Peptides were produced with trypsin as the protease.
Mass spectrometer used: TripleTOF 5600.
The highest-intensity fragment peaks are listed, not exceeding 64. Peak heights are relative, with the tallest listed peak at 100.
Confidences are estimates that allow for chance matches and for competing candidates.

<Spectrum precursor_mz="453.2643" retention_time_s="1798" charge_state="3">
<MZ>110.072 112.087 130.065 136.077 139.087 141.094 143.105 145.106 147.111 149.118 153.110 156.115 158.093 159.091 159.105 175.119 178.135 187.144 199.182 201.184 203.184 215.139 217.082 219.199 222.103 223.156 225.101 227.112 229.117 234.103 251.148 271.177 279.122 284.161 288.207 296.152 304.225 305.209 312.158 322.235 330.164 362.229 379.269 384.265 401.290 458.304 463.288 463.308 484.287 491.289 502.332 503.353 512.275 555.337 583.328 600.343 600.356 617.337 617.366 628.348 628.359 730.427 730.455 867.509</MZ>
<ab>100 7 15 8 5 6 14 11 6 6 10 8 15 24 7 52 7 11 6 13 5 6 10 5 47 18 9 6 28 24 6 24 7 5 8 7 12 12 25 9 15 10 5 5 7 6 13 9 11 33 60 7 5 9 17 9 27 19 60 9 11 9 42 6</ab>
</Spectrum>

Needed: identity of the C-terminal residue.
R, arginine.

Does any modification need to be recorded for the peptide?
Affirmative: an iTRAQ 8-plex tag on the N-terminus.

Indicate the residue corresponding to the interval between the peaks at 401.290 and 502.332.
The interval measures 101.042 and matches threonine (T), residue mass 101.048.

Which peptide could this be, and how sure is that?
(itraq8)-WHIDTILR (0.99)

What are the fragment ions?
110.072 H immonium, 112.087 R-NH3 immonium, 158.093 y1-NH3, 159.091 W immonium, 175.119 y1, 187.144 int TI-CO, 215.139 int TI, 217.082 int DT, 229.117 int ID, 271.177 y2-NH3, 288.207 y2, 384.265 y3-NH3, 401.290 y3, 463.288 a1, 491.289 b1, 502.332 y4, 583.328 b7-H2O 2+, 600.343 y5-NH3, 600.356 a2, 617.366 y5, 628.348 b2, 730.455 y6, 867.509 y7